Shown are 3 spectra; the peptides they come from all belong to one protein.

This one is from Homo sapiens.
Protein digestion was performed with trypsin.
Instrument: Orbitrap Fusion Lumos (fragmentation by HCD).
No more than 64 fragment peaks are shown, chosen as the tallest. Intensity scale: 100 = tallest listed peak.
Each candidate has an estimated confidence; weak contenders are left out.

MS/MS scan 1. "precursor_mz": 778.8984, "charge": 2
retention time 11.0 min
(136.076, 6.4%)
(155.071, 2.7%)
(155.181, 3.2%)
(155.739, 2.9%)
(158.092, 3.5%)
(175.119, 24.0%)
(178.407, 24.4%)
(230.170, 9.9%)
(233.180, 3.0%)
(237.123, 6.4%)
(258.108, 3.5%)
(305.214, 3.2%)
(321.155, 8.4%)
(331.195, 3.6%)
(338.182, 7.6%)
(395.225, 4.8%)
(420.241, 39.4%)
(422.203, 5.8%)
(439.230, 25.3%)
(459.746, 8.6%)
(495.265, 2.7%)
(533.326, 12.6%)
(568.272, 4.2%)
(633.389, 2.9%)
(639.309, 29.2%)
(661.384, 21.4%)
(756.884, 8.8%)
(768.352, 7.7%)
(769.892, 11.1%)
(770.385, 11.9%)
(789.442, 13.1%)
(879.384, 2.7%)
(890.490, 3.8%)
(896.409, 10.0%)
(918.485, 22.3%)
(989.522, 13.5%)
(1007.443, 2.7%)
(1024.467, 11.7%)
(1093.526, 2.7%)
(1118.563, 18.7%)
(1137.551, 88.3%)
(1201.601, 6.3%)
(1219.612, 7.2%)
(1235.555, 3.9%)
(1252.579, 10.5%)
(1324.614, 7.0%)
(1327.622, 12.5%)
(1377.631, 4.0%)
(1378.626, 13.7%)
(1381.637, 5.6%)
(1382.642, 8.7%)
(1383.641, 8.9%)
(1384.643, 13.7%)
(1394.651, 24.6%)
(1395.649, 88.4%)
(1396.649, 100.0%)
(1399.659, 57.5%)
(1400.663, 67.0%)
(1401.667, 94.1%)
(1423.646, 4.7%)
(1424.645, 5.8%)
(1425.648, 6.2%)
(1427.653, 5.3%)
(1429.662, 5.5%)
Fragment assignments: y1 = 175.119, y2 = 338.182, y3 = 439.230, y4 = 568.272, y5 = 639.309, y6 = 768.352, y7 = 896.409, y8 = 1024.467, y9 = 1137.551, b1 = 420.241, b2 = 533.326, b3 = 661.384, b4 = 789.442, b5 = 918.485, b6 = 989.522, b7 = 1118.563, b8 = 1219.612, y1-NH3 = 158.092, y2-NH3 = 321.155, y3-NH3 = 422.203, y7-NH3 = 879.384, y8-NH3 = 1007.443, b8-H2O = 1201.601, a3 = 633.389, a5 = 890.490, prec-H2O++ = 769.892, prec-NH3++ = 770.385, imm(Y) = 136.076, whole tag = 305.214
Possible sequences:
1) [TMTpro]-DLQQEAETYR - 99%

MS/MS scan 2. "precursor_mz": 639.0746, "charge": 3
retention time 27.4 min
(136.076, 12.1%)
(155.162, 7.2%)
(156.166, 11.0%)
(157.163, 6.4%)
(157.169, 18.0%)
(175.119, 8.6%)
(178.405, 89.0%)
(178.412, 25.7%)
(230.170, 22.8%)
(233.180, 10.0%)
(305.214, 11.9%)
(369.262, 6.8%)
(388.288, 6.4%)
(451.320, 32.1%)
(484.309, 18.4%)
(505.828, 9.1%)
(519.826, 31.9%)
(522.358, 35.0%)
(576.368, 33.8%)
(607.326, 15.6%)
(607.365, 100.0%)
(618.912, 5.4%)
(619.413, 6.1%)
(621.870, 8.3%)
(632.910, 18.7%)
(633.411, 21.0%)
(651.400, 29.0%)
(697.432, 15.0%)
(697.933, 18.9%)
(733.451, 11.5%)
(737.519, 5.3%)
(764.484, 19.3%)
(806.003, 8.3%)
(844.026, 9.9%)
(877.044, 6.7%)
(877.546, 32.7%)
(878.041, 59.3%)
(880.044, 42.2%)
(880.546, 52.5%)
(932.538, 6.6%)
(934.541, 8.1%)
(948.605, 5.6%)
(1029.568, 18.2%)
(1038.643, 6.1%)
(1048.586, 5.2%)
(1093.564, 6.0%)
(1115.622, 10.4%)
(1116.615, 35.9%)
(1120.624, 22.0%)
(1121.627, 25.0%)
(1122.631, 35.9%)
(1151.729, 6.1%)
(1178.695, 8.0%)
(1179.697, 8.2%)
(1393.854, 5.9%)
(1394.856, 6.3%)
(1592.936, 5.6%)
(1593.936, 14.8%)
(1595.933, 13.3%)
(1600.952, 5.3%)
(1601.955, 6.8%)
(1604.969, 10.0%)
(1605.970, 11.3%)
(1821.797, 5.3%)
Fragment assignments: y1 = 451.320, y2 = 522.358, y3 = 651.400, y4 = 764.484, y6 = 948.605, y8 = 1178.695, b1 = 737.519, b1++ = 369.262, b3++ = 484.309, b4 = 1038.643, b4++ = 519.826, b5 = 1151.729, b5++ = 576.368, b6++ = 632.910, b7 = 1393.854, b7++ = 697.432, whole tag = 305.214, b6++ 13C = 633.411, b7++ 13C = 697.933, y8 13C = 1179.697, b7 13C = 1394.856
Possible sequences:
1) [TMTpro]-K[TMTpro]TEALLEAK[TMTpro] - 99%

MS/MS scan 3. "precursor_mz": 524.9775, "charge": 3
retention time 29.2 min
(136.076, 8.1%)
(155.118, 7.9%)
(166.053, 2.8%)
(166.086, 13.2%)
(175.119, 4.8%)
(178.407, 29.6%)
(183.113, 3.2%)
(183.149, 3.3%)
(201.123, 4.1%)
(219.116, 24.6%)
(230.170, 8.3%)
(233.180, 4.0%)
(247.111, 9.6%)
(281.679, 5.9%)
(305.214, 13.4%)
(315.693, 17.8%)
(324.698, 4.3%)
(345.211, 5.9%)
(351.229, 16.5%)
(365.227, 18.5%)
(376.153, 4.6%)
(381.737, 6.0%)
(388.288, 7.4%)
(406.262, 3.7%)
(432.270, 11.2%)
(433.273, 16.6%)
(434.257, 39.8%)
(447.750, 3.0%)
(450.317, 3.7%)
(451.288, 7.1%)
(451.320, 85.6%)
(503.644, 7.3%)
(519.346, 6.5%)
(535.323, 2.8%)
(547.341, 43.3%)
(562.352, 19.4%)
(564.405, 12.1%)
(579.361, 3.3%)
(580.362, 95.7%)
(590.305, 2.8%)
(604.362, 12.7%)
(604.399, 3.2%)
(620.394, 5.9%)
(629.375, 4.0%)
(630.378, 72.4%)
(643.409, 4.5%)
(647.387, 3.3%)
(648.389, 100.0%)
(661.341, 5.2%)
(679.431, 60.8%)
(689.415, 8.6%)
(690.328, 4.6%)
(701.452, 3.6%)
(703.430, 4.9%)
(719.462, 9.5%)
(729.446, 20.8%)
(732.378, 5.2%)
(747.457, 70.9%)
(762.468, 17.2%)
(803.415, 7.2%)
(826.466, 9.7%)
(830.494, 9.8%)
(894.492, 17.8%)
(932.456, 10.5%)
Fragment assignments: y1 = 451.320, y2 = 580.362, y3 = 679.431, y4 = 826.466, b1 = 434.257, b2 = 547.341, b3 = 648.389, b4 = 747.457, b5 = 894.492, y2-H2O = 562.352, y2-H2O++ = 281.679, y4-CH4SO = 762.468, b3-H2O = 630.378, b4-H2O = 729.446, b5-CH4SO = 830.494, a1 = 406.262, a2 = 519.346, a3 = 620.394, a4 = 719.462, prec-CH4SO+++ = 503.644, TV-H2O internal = 183.113, TV internal = 201.123, VM[Oxidation]-CO internal = 219.116, VM[Oxidation] internal = 247.111, M[Oxidation]VE internal = 376.153, whole tag = 305.214
Possible sequences:
1) [TMTpro]-EITVM[Oxidation]VEK[TMTpro] - 99%

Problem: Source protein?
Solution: Golgin subfamily A member 4 (GOLGA4, Q13439).